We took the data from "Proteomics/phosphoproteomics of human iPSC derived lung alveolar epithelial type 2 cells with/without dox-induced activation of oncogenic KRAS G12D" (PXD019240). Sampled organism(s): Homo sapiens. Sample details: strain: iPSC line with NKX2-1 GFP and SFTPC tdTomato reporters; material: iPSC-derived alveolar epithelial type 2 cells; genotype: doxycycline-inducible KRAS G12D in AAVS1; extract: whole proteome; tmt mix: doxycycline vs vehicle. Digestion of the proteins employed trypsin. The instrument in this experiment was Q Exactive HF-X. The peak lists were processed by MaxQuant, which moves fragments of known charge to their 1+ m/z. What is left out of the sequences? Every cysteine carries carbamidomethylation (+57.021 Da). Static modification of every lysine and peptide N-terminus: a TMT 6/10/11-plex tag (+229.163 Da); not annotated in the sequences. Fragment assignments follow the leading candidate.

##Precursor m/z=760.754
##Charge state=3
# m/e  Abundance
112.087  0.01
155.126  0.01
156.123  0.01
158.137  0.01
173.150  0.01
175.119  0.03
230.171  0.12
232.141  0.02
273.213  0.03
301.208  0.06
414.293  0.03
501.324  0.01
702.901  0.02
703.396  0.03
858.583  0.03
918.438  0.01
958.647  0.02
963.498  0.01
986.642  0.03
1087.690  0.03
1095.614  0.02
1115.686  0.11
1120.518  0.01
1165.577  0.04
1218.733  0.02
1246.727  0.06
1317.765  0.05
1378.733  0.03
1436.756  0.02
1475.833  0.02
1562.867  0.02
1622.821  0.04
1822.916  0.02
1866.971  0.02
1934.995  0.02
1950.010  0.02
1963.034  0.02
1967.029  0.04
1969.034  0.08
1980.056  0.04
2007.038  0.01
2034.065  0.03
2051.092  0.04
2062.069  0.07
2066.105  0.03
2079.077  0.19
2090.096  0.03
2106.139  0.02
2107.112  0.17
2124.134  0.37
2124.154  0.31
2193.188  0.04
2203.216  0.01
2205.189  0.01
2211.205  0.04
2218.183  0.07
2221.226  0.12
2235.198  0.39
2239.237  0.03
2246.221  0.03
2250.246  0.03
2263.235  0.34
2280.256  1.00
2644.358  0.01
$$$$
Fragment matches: 112.09 is imm. R-NH3, 175.12 is y1, 230.17 is cleaved tag, 232.14 is y2, 273.21 is a1, 301.21 is b1, 414.29 is b2, 501.32 is b3, 702.90 is b9 2+, 858.58 is b4, 958.65 is a5, 963.50 is y9, 986.64 is b5, 1087.69 is a6, 1115.69 is b6, 1165.58 is y11, 1218.73 is a7, 1246.73 is b7, 1317.77 is b8, 1475.83 is b10, 1562.87 is b11, 1866.97 is y15, 1963.03 is y16-NH3, 1980.06 is y16, 2106.14 is b16, 2280.26 is p
Best hit: ALSKQEMASASSSQR[+28.0313]GR (confidence 0.35)
Measured neutral mass: 2279.240 Da